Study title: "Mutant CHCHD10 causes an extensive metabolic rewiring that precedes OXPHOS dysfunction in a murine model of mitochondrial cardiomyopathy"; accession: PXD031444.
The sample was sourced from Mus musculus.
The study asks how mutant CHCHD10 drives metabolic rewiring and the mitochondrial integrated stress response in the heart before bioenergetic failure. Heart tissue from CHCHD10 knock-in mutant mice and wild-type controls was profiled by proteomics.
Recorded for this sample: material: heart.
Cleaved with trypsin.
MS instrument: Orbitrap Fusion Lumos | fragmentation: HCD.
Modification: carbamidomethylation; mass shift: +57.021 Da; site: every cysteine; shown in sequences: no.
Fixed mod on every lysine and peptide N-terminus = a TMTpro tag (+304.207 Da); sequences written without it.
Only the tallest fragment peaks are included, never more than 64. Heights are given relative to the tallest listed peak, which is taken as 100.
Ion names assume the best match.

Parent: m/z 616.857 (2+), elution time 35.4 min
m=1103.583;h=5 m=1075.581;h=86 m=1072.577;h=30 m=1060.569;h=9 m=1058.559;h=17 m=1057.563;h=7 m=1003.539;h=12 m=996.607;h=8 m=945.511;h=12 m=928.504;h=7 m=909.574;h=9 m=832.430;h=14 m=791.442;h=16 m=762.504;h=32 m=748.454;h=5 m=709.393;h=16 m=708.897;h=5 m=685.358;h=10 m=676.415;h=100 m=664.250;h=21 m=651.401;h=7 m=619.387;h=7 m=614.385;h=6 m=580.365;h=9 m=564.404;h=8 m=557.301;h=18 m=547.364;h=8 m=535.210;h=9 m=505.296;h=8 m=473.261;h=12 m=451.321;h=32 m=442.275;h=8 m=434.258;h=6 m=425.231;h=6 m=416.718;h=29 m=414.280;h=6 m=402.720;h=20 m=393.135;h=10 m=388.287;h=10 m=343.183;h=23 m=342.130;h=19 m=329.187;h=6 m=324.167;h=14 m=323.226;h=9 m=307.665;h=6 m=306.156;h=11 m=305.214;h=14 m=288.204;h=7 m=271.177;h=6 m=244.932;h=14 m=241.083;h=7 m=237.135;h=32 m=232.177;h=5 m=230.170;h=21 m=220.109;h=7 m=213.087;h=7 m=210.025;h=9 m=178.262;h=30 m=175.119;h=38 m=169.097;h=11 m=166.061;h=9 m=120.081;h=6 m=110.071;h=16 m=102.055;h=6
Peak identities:
mz,ion
175.119,y(1) +R
288.204,y(2) +I
619.387,y(5) +AFL
676.415,y(6) +G
791.442,y(7) +D
442.275,b(1) +H
557.301,b(2) +D
685.358,b(4) +GA
343.183,b(4)^2
832.430,b(5) +F
416.718,b(5)^2
945.511,b(6) +L
473.261,b(6)^2
271.177,y(2)-NH3
414.280,a(1)
110.071,imm(H)
120.081,imm(F)
305.214,tag ion
Likeliest peptide: HDGAFLIR [very strong]
Mods: only the fixed ones
Theoretical neutral mass: 1231.6998 Da
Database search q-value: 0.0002
Protein: Growth factor receptor-bound protein 2 (Grb2, Q60631)
Protein's organism: Mus musculus
Order not fixed by the main ion series: none